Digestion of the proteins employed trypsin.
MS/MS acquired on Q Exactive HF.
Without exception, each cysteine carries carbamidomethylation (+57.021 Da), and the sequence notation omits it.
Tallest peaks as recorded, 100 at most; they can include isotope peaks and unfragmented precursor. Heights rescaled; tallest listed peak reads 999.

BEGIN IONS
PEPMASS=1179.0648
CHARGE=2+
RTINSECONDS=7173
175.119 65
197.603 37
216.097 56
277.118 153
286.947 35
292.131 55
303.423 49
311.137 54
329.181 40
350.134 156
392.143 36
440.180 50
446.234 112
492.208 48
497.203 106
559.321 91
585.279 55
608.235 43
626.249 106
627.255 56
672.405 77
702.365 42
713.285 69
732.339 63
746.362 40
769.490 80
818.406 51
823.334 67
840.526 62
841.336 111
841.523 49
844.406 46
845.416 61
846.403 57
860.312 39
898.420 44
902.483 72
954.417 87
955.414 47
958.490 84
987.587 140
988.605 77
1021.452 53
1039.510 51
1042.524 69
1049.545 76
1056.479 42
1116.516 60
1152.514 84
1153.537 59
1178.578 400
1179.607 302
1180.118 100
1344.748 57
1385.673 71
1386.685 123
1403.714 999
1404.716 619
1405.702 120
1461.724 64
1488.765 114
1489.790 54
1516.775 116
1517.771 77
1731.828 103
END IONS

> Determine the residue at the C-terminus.
The residue is lysine (K).

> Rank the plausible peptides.
DAYFESQIPEQFTELINNAK
P(correct): 0.99

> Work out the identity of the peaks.
216.097 (internal SQ); 277.118 (internal FE); 311.137 (internal YF); 329.181 (internal SQI); 350.134 (b3); 440.180 (internal YFE); 446.234 (y4); 492.208 (internal FESQ); 497.203 (b4); 559.321 (y5); 608.235 (b5-H2O); 626.249 (b5); 627.255 (b5 M+1); 672.405 (y6); 702.365 (y12²⁺); 713.285 (b6); 823.334 (b7-H2O); 841.336 (b7); 902.483 (y8); 954.417 (b8); 955.414 (b8 M+1); 1049.545 (y9); 1386.685 (y12-NH3); 1403.714 (y12); 1404.716 (y12 M+1); 1516.775 (y13); 1517.771 (y13 M+1)